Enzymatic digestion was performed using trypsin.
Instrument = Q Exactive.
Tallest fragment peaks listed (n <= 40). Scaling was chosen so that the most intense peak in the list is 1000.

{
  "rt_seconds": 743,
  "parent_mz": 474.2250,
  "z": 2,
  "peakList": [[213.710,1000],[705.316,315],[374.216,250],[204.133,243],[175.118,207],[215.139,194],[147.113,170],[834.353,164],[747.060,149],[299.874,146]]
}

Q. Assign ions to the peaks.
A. 175.118 y1 | 374.216 y3 | 705.316 y6 | 834.353 y7 | 215.139 a2

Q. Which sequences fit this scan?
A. IEDTDAQR
Estimated confidence: firm

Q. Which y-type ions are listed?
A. y1, y3, y6 and y7.

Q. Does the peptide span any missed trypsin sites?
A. None.

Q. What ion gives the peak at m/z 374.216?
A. m/z: 374.216 | Ion: y3 | Description: the last 3 residues (AQR), charge 1+